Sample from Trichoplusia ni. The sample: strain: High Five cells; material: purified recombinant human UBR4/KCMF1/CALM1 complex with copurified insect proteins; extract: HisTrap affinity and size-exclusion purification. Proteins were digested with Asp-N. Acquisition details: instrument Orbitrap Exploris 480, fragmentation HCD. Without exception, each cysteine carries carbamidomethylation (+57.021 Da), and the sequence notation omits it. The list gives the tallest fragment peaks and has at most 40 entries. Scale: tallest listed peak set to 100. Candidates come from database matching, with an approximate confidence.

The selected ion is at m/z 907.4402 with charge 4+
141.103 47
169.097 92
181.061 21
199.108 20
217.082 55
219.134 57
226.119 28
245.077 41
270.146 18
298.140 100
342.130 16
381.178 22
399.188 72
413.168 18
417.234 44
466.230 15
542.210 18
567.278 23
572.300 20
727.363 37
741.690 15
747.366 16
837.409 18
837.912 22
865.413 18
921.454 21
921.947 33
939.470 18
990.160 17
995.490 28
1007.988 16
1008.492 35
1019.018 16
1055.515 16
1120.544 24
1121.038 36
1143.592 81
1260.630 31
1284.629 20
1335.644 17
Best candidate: DEPAETPAPAEPEKEPKEEPSPQPAEKTEAPTTV
ID confidence: highly likely
Alternative assignments: none close
Molecular formula: C156H244N38O61
Bonds covered: 9 of 33
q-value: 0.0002
Protein match: SWI/SNF complex subunit SMARCC2 (LOC113499562, A0A7E5W5W6)
Position in protein: 777-810
Protein's organism: Trichoplusia ni
Neutral mass: 3625.732 Da
Stretches of unproven order: D1-E2, P7-A8, P9-Q23, P24-A30, P31-T32, T33-V34
Assignments: {"a2": 217.082, "y2": 219.134, "b2": 245.077, "int(TPA)": 270.146, "int(EPA)": 298.140, "b3": 342.130, "int(PAET)": 399.188, "b4": 413.168, "y4": 417.234, "int(PAPAE)": 466.230, "b5": 542.210, "int(PAETPA)": 567.278, "y11++": 572.300, "y26+++": 939.470, "y28+++": 995.490, "y11": 1143.592}